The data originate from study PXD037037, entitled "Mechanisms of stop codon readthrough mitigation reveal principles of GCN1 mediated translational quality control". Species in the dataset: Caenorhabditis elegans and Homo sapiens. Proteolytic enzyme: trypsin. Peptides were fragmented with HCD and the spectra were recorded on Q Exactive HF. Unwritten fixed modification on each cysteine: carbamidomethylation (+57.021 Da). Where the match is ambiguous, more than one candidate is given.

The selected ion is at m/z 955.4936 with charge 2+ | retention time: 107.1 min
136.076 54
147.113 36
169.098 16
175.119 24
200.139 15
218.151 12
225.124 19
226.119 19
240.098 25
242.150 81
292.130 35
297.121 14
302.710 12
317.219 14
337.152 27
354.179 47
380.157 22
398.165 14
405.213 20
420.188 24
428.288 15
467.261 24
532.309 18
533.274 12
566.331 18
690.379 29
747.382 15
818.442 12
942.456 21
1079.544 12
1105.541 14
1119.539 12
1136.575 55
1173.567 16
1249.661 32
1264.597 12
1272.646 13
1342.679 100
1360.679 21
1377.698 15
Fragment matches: 147.113 = y1, 218.151 = y2, 532.309 = y5, 690.379 = y7, 818.442 = y8, 1079.544 = y10, 1136.575 = y11, 1249.661 = y12, 1377.698 = y13, 242.150 = b2, 405.213 = b3, 533.274 = b4, 200.139 = y2-H2O, 1119.539 = y11-NH3, 225.124 = b2-NH3, 1360.679 = b12-H2O, 292.130 = internal QY, 420.188 = internal QYQ, 136.076 = imm(Y)
Call: LQYQQLGNFQGTSNLAK (firm)
Modifications: none | Precursor mass error: +1.7 ppm | Protein: Serine carboxypeptidase ctsa-3.1 (ctsa-3.1, P52716) | Taxon: Caenorhabditis elegans | Observed mass: 1908.973 Da